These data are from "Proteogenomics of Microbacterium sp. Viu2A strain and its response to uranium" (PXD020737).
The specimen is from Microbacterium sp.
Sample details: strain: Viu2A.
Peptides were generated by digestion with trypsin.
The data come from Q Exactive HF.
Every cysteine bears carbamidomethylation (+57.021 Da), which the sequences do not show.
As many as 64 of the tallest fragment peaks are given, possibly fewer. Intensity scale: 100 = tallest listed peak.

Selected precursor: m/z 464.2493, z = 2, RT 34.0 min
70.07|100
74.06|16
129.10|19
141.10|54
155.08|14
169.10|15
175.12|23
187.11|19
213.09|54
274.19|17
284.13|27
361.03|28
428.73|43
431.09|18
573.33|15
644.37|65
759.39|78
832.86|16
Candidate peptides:
1. APDAGLEVR | confident, 99%
Mods: none; Chemical formula: C39H66N12O14; Error: +2.0 ppm; Intensity explained: 79%; Bond coverage: 6 of 8; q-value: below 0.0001; Order not shown by the fragments: G5-E7
Assigned peaks:
70.07|100 (imm. P)
74.06|16 (?)
129.10|19 (?)
141.10|54 (a(2))
155.08|14 (?)
169.10|15 (b(2))
175.12|23 (y(1))
187.11|19 (?)
213.09|54 (int. PD)
274.19|17 (y(2))
284.13|27 (b(3))
361.03|28 (?)
428.73|43 (y(8)^2)
431.09|18 (?)
573.33|15 (y(5))
644.37|65 (y(6))
759.39|78 (y(7))
832.86|16 (?)